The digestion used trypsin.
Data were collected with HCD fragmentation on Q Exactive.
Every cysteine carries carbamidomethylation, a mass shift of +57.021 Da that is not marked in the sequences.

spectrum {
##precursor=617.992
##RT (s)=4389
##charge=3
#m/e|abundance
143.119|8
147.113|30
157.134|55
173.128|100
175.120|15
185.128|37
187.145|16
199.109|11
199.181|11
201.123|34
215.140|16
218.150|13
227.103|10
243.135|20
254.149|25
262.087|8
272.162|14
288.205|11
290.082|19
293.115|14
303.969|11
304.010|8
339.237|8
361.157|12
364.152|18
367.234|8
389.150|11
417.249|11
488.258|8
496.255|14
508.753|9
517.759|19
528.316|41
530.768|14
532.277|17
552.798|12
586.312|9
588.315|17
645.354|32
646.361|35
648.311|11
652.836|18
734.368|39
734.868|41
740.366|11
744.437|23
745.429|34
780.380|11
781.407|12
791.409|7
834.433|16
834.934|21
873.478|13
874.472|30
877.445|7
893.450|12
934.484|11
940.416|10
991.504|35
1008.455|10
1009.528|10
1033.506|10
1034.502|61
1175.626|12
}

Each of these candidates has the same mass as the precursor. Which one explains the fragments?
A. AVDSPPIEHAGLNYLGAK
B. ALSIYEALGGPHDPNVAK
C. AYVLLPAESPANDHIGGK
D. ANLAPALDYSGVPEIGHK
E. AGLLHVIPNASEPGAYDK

B fits best.

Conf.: near certain, 99%
Fragment matches:
y1+	147.113
a2+	157.134
b2+	185.128
y2-NH3+	201.123
y2+	218.150
b3-H2O+	254.149
b3+	272.162
internal YEA	364.152
b4-H2O+	367.234
y10++	496.255
y5+	528.316
y11++	552.798
y12++	588.315
y13++	652.836
y14++	734.368
y14++ iso1	734.868
y16++	834.433
y16++ iso1	834.934
y8+	877.445
y9+	934.484
y10+	991.504
y12+	1175.626
Another precursor seems to contribute: SICEVLDLER/2 at m/z 617.31, with y1+ 175.120, b3+ 361.157, y3+ 417.249, y4+ 532.277, y8+ 1033.506